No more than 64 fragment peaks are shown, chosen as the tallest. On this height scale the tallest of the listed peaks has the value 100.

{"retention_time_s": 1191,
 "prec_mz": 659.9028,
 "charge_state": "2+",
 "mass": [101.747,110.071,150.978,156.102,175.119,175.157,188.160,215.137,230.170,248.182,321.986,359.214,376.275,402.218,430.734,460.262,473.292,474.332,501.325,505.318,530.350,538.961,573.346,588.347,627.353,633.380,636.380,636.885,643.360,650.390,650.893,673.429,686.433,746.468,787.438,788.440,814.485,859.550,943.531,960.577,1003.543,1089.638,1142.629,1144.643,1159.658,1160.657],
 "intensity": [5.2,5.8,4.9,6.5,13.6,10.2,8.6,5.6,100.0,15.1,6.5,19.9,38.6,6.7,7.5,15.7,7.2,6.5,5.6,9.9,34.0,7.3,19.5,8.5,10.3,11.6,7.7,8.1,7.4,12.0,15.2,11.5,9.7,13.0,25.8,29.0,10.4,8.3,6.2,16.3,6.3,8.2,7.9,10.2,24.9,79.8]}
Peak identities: 230.170 [tag ion] | 376.275 [y1] | 359.214 [b1] | 573.346 [b3] | 460.262 [b2] | 650.893 [p-H2O++] | 746.468 [y4] | 633.380 [y3] | 814.485 [b5] | 505.318 [y2] | 686.433 [b4] | 859.550 [y5] | 943.531 [b6]
Proposed sequence: [TMT6plex]-ETLLQEK[TMT6plex] [confident, 99%]
Molecular formula: C53[13C]8H105N11[15N]2O18
Precursor error: +0.1 ppm
Intensity explained: 39%
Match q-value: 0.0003
From protein: Bromodomain adjacent to zinc finger domain protein 1A (BAZ1A, A0A8V0XR86)
Precursor neutral mass: 1317.791 Da
Order not fixed by the main ion series: none

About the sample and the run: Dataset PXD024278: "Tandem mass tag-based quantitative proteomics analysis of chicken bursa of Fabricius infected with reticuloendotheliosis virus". The sample was prepared from Gallus gallus. The study examines how reticuloendotheliosis virus infection changes the proteome of the chicken bursa of Fabricius over time. Uninfected control chickens were compared with chickens 7, 14, 21 and 28 days after intraperitoneal infection, three chickens per group, using TMT labelling with all groups pooled in each multiplexed set. Conditions of this sample: strain: specific-pathogen-free chicken; material: bursa of Fabricius; fraction: 8. The peptides come from proteins digested with trypsin. Spectra from Q Exactive Plus, fragmentation method HCD.